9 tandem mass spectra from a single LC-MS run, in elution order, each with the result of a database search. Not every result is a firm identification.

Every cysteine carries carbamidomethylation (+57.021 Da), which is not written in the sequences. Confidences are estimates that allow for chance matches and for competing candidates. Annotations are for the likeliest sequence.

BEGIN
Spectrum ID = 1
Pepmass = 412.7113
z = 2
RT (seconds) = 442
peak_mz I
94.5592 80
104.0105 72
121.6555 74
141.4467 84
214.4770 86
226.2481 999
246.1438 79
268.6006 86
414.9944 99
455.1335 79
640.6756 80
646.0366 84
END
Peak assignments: 246.1438 (y2)
Suggested sequence: SIQSYNI
Confidence: outside chance
Other contenders: SLQSYNI (outside chance)
These differ only by I and L, which have the same mass.
Precursor neutral mass: 823.408 Da

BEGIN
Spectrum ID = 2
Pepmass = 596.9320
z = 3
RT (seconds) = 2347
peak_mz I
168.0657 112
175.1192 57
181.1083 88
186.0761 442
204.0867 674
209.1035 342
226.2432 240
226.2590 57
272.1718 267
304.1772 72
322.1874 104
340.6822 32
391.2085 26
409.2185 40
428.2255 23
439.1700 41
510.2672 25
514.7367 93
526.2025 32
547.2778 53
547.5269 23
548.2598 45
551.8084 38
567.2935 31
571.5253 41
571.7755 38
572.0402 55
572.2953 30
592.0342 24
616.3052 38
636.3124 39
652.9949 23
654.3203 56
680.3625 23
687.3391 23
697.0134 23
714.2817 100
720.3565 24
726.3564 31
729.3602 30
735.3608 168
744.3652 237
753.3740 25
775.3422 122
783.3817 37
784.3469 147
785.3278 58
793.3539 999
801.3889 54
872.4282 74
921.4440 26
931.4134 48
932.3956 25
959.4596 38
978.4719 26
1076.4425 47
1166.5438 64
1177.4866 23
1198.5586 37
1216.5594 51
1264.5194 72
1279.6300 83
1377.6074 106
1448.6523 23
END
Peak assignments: -
Suggested sequence: none found
Precursor neutral mass: 1787.774 Da

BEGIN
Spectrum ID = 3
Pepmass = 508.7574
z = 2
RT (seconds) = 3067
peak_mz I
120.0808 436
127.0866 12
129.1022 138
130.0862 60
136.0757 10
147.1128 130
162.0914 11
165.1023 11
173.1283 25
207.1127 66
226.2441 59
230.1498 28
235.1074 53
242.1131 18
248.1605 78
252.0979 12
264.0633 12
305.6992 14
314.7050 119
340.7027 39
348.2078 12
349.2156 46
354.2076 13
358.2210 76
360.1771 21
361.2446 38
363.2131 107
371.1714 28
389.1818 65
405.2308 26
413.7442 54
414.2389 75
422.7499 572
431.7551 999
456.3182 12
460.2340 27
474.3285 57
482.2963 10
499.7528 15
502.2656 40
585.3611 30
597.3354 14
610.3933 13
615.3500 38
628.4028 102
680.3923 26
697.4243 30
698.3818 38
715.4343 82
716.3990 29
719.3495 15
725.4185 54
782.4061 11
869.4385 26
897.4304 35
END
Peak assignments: 120.0808 (Imm-F), 129.1022 (y1-H2O), 130.0862 (y1-NH3), 147.1128 (y1), 230.1498 (y2-H2O), 248.1605 (y2), 361.2446 (y3), 499.7528 (p-H2O²⁺), 869.4385 (y7)
Suggested sequence: FLDVT[+79.9663]LTK
Confidence: favoured
Other contenders: n/a
Precursor neutral mass: 1015.500 Da

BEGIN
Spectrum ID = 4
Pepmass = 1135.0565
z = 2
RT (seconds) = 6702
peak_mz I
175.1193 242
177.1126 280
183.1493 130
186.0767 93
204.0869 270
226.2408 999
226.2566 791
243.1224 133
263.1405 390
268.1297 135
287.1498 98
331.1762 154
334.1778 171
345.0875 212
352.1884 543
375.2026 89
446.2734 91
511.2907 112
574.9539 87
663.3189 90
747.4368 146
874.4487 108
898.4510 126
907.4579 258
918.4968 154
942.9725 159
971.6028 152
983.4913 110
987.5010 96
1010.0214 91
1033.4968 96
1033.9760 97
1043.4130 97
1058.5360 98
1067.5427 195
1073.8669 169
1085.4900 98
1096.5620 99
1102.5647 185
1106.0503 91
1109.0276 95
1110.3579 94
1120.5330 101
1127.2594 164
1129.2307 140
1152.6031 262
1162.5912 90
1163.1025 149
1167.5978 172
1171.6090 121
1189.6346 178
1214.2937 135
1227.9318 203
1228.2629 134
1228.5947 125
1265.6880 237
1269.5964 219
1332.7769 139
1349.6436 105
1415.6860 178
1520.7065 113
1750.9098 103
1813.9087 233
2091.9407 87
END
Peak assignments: -
Suggested sequence: no peptide assigned
Precursor neutral mass: 2268.098 Da

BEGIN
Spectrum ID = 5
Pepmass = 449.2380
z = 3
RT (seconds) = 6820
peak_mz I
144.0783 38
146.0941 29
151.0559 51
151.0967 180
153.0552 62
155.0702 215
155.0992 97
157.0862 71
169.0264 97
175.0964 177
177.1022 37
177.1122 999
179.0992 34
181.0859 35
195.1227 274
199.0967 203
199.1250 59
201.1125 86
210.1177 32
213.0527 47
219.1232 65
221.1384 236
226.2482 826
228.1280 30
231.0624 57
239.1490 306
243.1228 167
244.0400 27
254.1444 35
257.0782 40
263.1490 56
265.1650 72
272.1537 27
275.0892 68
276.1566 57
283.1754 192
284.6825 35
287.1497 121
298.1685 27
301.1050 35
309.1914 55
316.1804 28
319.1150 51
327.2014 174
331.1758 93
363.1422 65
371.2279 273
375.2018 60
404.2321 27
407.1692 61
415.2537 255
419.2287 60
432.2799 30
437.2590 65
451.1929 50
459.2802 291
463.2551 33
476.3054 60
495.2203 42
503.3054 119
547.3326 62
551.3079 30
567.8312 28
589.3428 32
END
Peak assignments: -
Suggested sequence: no peptide assigned
Precursor neutral mass: 1344.692 Da

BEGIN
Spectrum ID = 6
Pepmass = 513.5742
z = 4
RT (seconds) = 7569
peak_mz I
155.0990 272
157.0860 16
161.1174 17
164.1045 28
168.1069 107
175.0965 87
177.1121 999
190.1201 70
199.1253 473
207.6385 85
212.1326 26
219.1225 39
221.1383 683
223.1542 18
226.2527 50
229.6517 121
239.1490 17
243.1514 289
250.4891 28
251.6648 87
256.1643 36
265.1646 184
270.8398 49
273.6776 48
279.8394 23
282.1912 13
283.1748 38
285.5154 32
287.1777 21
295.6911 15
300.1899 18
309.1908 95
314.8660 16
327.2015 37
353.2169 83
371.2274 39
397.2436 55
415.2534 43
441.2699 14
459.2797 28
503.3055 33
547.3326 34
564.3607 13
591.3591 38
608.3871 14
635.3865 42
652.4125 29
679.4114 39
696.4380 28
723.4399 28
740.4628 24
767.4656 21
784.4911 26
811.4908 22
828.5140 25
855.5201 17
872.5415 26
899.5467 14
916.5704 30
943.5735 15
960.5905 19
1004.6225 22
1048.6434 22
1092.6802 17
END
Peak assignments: -
Suggested sequence: no peptide assigned
Precursor neutral mass: 2050.268 Da

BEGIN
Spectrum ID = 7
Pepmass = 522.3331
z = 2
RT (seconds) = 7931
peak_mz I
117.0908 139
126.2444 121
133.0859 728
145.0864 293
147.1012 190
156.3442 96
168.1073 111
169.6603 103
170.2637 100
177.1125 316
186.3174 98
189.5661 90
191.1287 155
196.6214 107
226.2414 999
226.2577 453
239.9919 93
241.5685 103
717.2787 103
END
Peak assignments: -
Suggested sequence: unidentified
Precursor neutral mass: 1042.652 Da

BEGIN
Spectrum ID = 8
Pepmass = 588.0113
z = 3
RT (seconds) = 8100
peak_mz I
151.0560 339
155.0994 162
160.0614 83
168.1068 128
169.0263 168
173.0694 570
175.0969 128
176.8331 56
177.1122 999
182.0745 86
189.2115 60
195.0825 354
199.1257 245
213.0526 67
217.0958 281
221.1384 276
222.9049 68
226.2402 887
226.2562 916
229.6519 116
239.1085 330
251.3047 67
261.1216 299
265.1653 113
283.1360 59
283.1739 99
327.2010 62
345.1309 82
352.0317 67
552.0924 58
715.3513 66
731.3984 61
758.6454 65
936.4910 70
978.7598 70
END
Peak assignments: -
Suggested sequence: no reliable match
Precursor neutral mass: 1761.012 Da

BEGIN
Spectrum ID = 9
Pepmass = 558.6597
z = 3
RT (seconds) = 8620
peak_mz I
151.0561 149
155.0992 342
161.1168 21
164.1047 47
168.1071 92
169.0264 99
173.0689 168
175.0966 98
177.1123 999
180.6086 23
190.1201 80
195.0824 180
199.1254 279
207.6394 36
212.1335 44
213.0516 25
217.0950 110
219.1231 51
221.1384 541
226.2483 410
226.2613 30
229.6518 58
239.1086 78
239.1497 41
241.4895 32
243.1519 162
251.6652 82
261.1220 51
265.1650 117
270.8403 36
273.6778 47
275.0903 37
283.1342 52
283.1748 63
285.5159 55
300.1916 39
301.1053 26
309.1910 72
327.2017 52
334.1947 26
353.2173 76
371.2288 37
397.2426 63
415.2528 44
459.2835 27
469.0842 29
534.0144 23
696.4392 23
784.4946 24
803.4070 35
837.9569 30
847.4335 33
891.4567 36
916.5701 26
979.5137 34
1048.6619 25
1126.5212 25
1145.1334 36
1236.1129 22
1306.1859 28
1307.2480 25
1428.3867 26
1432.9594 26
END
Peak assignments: -
Suggested sequence: unidentified
Precursor neutral mass: 1672.957 Da

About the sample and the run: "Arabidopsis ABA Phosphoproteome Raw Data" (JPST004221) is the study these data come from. Material from Arabidopsis thaliana was analysed. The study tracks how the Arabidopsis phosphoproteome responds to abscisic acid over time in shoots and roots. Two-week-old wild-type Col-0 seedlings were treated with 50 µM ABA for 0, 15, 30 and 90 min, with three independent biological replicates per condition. Sample conditions: strain: Col-0; genotype: wild type; material: root; treatment: abscisic acid (ABA); dose: 50 µM; time: 0 min; extract: phosphopeptide enrichment (HAMMOC). The peptides come from proteins digested with trypsin. Measured on Q Exactive (HCD).